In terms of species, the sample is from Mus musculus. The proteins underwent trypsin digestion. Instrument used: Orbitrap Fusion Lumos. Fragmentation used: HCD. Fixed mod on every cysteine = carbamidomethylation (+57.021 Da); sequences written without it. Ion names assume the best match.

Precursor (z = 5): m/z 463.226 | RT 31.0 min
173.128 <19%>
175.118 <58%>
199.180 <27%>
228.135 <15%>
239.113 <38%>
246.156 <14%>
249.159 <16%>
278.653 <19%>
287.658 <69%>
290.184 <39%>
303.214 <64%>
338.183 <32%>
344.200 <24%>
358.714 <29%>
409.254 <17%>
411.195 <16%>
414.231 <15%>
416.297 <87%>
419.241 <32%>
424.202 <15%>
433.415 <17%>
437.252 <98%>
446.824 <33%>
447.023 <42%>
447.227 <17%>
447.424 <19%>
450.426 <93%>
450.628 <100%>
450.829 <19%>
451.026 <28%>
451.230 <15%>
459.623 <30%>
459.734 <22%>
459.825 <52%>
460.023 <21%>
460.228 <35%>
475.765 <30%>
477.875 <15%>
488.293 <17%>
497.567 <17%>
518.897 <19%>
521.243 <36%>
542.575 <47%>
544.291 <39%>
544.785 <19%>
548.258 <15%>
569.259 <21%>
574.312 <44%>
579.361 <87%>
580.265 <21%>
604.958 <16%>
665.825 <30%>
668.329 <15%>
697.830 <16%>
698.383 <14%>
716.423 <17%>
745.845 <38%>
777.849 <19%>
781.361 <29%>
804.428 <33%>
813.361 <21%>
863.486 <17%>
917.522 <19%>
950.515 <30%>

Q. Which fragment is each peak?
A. 175.118 y1 | 303.214 y2 | 416.297 y3 | 579.361 y4 | 290.184 y4++ | 716.423 y5 | 358.714 y5++ | 863.486 y6 | 950.515 y7 | 475.765 y7++ | 544.291 y8++ | 697.830 y10++ | 777.849 y11++ | 518.897 y11+++ | 813.361 y12++ | 542.575 y12+++ | 580.265 y13+++ | 239.113 b2 | 338.183 b3 | 437.252 b4 | 574.312 b5 | 287.658 b5++ | 344.200 b6++ | 459.734 b8++ | 665.825 y10-CH4SO++ | 745.845 y11-CH4SO++ | 781.361 y12-CH4SO++ | 419.241 b4-H2O | 278.653 b5-H2O++ | 409.254 a4 | 450.426 prec-CH4SO^5 | 459.623 prec-H2O^5 | 459.825 prec-NH3^5 | 450.628 prec-CH4SO^5 isotope | 450.829 prec-CH4SO^5 2nd isotope | 451.026 prec-CH4SO^5 3rd isotope | 460.023 prec-NH3^5 isotope | 460.228 prec-NH3^5 2nd isotope

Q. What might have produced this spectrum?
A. HTVVHLACM(ox)CHSFHYIKR
Posterior probability: 99%
Alternatives: none found

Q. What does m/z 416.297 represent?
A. m/z 416.297: y3, the last 3 residues (IKR), charge 1+.

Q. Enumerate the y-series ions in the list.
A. y1, y2, y3, y4, y5, y6, y7, y8, y10, y11, y12 and y13.

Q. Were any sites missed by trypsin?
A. Yes, 1: after K17.

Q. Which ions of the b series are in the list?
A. b2, b3, b4, b5, b6 and b8.